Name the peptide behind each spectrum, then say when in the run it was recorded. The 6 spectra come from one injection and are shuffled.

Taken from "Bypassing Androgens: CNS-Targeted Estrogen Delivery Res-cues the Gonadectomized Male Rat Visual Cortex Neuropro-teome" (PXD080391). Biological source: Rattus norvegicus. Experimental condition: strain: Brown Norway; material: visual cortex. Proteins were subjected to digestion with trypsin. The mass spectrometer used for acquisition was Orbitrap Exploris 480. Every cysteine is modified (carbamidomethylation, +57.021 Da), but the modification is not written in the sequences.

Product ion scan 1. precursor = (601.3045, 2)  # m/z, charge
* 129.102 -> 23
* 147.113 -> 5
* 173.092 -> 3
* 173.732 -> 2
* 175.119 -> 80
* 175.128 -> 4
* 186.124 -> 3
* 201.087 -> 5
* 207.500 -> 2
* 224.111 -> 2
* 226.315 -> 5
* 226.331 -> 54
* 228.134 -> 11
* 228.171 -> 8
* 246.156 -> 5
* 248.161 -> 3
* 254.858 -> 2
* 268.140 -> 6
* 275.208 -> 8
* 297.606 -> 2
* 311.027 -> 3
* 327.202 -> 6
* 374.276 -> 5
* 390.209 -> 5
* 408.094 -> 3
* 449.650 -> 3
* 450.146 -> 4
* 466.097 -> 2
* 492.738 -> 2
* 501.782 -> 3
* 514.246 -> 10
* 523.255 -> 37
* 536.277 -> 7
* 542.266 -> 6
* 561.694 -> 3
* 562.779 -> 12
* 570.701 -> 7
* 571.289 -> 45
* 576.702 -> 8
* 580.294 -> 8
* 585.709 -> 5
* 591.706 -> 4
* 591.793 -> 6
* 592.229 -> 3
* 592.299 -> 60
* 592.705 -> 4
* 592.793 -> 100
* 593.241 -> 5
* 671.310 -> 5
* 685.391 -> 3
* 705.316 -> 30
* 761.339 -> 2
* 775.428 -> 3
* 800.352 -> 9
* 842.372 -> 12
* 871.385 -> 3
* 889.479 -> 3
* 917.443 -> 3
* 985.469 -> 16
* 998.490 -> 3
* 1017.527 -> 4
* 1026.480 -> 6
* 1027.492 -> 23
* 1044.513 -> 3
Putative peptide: QRQEEEARR
Certainty: secure, 98%
Ion assignments:
parent-NH3++: 592.793
y1+: 175.119
parent-H2O++: 592.299
b8+: 1027.492
b8++: 514.246
b6+: 800.352
b2-NH3+: 268.140
b4+: 542.266
b5+: 671.310
internal EA: 201.087
y7+: 917.443
internal EA-CO: 173.092
b7+: 871.385
tR = 5.3 min

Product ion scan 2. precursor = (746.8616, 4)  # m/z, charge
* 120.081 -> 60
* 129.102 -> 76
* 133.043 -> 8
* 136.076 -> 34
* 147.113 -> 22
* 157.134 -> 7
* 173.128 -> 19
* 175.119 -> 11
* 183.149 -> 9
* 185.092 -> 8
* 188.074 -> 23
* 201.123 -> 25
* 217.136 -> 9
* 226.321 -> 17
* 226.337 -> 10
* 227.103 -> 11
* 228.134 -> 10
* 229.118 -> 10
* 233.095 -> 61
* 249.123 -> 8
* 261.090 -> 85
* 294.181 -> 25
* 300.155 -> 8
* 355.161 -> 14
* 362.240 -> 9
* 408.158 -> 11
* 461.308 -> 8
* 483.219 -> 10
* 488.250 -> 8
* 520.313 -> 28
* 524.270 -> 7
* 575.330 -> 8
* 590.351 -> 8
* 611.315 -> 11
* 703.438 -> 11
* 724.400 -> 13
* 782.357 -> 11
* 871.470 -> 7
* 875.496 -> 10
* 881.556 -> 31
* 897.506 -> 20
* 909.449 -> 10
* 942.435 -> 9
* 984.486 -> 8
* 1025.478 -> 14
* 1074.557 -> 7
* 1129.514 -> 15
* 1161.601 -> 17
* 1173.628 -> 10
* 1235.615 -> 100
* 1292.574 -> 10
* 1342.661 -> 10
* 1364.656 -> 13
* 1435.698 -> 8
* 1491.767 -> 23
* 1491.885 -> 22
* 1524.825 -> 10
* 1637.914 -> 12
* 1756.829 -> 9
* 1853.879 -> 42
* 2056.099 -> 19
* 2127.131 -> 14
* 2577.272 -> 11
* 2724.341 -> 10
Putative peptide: MEFPEQQKLPSSFAEPLDKEETEFK
Certainty: secure, 99%
Ion assignments:
y10+: 1235.615
b2+: 261.090
y1-H2O+: 129.102
a2+: 233.095
immonium F: 120.081
y16+: 1853.879
y2+: 294.181
y1+: 147.113
internal PEQ: 355.161
y8+: 1025.478
internal PEQQKL: 724.400
y11+: 1364.656
internal PEQQK: 611.315
y22+: 2577.272
b3+: 408.158
internal PE: 227.103
y6+: 782.357
internal PEQQ: 483.219
y23+: 2724.341
y15+: 1756.829
internal PS: 185.092
y12+: 1435.698
y4+: 524.270
Another precursor seems to contribute: EVVKHPSVESVVQCEIDEDVIEVSKK (4+), giving b2+ 229.118, y3+ 362.240, y4+ 461.308, y5+ 590.351, y6+ 703.438, y10+ 1161.601
tR = 73.4 min

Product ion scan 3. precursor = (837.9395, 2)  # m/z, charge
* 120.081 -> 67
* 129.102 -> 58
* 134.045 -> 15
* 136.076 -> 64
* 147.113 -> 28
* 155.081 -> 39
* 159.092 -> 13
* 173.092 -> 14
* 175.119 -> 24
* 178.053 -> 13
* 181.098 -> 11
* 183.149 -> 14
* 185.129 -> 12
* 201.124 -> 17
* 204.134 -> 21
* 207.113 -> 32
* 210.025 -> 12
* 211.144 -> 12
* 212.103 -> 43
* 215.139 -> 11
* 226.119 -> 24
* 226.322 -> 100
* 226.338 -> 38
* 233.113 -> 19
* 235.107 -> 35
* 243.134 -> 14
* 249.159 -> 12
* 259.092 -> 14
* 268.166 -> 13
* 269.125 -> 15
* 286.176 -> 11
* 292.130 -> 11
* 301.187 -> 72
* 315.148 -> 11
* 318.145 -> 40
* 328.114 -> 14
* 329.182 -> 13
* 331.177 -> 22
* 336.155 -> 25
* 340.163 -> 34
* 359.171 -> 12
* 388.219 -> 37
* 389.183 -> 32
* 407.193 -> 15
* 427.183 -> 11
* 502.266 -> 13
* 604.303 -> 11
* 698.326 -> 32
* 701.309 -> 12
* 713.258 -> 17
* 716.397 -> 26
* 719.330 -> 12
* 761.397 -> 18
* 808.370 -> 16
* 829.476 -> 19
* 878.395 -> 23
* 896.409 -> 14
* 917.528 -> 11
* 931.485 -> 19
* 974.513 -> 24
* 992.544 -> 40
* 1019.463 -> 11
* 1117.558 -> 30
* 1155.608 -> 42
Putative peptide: AYTALYYLSQLSPGK
Certainty: secure, 99%
Ion assignments:
y3+: 301.187
immonium Y: 136.076
y1-H2O+: 129.102
y10+: 1155.608
y9+: 992.544
b3-H2O+: 318.145
y4+: 388.219
b2+: 235.107
b4-H2O+: 389.183
a2+: 207.113
y1+: 147.113
y7+: 716.397
b3+: 336.155
y2+: 204.134
y8+: 829.476
b4+: 407.193
internal TAL-H2O: 268.166
internal LSQ: 329.182
b5-H2O+: 502.266
internal TAL: 286.176
tR = 85.5 min

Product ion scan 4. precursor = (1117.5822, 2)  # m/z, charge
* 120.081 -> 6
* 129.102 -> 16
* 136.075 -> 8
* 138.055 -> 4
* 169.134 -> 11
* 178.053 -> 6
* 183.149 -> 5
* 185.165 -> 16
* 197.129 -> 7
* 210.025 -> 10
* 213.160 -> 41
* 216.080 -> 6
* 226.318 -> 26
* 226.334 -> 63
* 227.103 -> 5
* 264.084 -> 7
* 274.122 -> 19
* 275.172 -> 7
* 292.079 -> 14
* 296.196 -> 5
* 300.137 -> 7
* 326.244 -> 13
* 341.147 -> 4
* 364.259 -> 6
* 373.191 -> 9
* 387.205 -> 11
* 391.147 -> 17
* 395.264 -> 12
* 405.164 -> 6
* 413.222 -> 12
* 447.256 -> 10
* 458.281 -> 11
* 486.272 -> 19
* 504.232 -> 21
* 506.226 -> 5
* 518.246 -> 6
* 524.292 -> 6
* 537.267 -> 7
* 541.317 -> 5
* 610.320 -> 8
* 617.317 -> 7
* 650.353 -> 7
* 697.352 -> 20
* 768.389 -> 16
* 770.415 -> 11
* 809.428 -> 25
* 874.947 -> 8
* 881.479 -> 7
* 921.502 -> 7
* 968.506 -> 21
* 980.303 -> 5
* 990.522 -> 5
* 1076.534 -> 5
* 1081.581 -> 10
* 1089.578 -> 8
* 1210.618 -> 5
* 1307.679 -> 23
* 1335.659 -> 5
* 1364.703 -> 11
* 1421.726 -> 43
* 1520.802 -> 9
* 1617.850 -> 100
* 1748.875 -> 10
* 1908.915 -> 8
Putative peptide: VLICMPVGGPELSLASYTAQK
Certainty: secure, 99%
Ion assignments:
y16+: 1617.850
y14+: 1421.726
b2+: 213.160
y16++: 809.428
y12+: 1307.679
y9+: 968.506
y6+: 697.352
internal IC: 274.122
b4+: 486.272
a2+: 185.165
y7+: 768.389
y1-H2O+: 129.102
internal CM: 292.079
b3+: 326.244
internal PV-CO: 169.134
y13+: 1364.703
a4+: 458.281
internal LIC: 387.205
y4+: 447.256
y10+: 1081.581
y17+: 1748.875
y15+: 1520.802
immonium Y: 136.075
y5+: 610.320
y18+: 1908.915
y17++: 874.947
internal PV: 197.129
y8+: 881.479
internal PVGGPE: 537.267
y2+: 275.172
b5+: 617.317
internal CM-CO: 264.084
internal ICM: 405.164
internal LICM: 518.246
internal PE: 227.103
internal GGPE: 341.147
tR = 88.7 min

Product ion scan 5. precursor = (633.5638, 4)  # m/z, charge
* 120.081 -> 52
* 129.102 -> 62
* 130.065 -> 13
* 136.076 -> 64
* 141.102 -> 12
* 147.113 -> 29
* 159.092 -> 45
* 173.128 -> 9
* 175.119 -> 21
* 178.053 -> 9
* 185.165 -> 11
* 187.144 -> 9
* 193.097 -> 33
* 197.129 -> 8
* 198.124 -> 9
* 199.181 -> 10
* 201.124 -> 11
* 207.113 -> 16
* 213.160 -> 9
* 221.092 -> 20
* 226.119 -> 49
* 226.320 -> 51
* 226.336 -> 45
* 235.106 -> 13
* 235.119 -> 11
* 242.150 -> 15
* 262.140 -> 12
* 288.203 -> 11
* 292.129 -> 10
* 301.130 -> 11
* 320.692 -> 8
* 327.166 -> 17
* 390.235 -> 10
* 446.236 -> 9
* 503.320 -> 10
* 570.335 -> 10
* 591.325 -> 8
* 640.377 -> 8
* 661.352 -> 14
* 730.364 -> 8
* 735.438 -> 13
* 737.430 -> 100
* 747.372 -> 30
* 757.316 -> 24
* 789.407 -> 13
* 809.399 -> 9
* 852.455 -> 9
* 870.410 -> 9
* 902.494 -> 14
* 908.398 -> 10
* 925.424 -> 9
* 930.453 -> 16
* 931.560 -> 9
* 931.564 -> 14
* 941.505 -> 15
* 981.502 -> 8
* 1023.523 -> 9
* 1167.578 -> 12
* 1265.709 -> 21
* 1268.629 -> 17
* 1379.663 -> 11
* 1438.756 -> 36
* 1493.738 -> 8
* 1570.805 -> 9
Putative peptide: GYIWNYGALPQTWEDPHLKDK
Certainty: secure, 99%
Ion assignments:
y6+: 737.430
immonium Y: 136.076
y1-H2O+: 129.102
immonium W: 159.092
a2+: 193.097
y12++: 747.372
y1+: 147.113
internal PQTWED: 757.316
b2+: 221.092
y10+: 1268.629
internal PQT: 327.166
internal GAL: 242.150
y9+: 1167.578
y2+: 262.140
y11-NH3+: 1379.663
y3+: 390.235
y4+: 503.320
b8-NH3+: 908.398
internal YGA: 292.129
b8+: 925.424
y7+: 852.455
internal PHLKD: 591.325
y12+: 1493.738
y8+: 981.502
y5+: 640.377
y5++: 320.692
tR = 75.8 min

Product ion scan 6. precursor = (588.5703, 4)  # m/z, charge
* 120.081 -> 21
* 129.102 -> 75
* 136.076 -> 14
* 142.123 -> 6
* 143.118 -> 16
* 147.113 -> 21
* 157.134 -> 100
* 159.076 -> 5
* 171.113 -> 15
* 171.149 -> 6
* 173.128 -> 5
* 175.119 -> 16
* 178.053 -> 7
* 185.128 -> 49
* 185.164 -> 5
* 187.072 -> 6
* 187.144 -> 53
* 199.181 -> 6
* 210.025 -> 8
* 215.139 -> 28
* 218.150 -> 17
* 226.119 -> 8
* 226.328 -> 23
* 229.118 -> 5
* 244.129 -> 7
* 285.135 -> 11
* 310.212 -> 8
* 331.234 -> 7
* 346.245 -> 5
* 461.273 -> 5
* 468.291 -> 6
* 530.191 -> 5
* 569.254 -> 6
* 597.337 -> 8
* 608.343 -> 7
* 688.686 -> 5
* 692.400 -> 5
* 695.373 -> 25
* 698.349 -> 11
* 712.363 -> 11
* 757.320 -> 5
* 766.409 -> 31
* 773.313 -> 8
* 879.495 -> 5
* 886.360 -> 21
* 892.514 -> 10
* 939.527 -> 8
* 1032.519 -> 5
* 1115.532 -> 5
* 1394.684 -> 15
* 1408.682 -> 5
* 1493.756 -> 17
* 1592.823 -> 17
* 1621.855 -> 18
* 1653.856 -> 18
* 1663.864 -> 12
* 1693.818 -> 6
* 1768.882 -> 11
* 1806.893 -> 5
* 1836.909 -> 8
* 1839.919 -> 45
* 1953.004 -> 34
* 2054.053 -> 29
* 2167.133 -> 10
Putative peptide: ALLTLADGGRDESLKVDEHLAK
Certainty: secure, 99%
Ion assignments:
a2+: 157.134
y1-H2O+: 129.102
b2+: 185.128
y17+: 1839.919
y18+: 1953.004
y19+: 2054.053
y1+: 147.113
y15+: 1653.856
y2+: 218.150
y16+: 1768.882
y6+: 712.363
y20+: 2167.133
y5+: 597.337
y8+: 939.527
y3+: 331.234
y4+: 468.291
tR = 56.7 min